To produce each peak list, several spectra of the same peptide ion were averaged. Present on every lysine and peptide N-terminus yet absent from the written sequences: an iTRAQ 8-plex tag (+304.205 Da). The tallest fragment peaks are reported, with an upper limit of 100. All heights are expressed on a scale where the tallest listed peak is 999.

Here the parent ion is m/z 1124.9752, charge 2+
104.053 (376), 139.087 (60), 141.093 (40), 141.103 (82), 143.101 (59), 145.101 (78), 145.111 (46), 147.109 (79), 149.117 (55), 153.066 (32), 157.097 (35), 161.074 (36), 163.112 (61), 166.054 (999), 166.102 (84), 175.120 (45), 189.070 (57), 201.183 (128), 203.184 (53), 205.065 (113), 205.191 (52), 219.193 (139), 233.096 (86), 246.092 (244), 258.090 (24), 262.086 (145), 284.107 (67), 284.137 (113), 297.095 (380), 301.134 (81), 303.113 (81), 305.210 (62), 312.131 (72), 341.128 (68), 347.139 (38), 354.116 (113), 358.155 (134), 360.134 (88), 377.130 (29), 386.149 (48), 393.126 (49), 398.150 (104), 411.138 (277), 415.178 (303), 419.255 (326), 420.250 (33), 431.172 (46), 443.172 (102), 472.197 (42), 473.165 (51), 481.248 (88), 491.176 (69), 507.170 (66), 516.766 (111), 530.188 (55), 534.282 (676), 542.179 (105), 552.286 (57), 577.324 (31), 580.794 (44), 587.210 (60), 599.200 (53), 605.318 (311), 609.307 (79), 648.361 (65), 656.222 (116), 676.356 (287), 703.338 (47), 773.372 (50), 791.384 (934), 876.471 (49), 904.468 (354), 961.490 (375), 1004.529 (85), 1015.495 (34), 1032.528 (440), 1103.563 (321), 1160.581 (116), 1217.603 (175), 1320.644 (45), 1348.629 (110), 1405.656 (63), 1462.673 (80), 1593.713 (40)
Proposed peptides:
1. NDAADLGAAGGMGGMGGMGGMM[+15.9949] | medium
2. NDAADLGAAGGMGGMGGMGGM[+15.9949]M | very low
Protein: Chaperonin GroEL (groEL, P0A6F5)
Ion assignments (first sequence):
imm(M) 104.05
internal GM-CO 161.07
y1 166.05
internal GM 189.07
y2-CH4SO 233.10
internal GGM 246.09
y2 297.10
internal GGMG 303.11
cleaved tag 305.21
y4-CH4SO 347.14
y3 354.12
internal MGGM 377.13
y4-H2O 393.13
y4 411.14
b1 419.26
b2 534.28
y5 542.18
a3 577.32
y6 599.20
b3 605.32
a4 648.36
y7 656.22
b4 676.36
b5-H2O 773.37
b5 791.38
a6 876.47
b6 904.47
b7 961.49
a8 1004.53
b8-NH3 1015.50
b8 1032.53
b9 1103.56
b10 1160.58
b11 1217.60
a12 1320.64
b12 1348.63
b13 1405.66
b14 1462.67
b15 1593.71

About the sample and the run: The analysed material came from Escherichia coli. Fragmentation by HCD.